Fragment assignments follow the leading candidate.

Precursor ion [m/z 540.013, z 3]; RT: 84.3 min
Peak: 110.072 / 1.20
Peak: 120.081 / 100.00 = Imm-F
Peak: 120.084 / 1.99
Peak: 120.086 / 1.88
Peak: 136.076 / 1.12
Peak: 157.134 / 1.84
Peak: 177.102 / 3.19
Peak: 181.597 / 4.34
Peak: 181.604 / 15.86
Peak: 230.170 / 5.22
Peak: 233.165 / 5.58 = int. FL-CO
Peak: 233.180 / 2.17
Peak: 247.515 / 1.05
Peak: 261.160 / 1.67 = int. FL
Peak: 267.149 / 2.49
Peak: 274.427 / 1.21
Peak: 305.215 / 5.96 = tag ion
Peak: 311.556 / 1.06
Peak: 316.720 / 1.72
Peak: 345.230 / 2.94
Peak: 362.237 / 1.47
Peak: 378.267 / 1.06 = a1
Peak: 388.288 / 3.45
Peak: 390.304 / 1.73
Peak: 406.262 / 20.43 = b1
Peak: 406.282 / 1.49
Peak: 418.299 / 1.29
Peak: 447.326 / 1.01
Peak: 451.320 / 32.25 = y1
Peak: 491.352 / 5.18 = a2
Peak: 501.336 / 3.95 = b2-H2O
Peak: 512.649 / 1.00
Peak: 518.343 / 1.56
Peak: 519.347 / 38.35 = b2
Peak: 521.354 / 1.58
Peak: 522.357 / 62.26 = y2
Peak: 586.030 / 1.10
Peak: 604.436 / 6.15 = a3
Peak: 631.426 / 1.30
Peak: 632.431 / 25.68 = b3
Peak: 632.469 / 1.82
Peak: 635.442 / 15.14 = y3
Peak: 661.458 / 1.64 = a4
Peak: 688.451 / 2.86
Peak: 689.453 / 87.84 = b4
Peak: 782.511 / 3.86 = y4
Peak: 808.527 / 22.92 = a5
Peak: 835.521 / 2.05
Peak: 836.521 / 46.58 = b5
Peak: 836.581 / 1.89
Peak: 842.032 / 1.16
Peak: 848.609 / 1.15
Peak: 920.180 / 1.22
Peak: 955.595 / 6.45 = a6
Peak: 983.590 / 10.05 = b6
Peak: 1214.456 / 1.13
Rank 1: [TMTpro]-TLIGFFLAK[TMTpro], 99%
Calculated mass: 1617.0151 Da | Bond coverage: 8 of 8 | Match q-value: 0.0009 | Organism: Mus musculus | Observed mass: 1617.017 Da

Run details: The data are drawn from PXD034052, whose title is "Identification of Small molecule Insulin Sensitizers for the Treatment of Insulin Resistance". The sample was sourced from Mus musculus. Conditions of this sample: multiplex: pooled TMTpro-16plex channels of mixed experimental conditions. Protein cleavage by trypsin. MS instrument: Orbitrap Eclipse | fragmentation: HCD.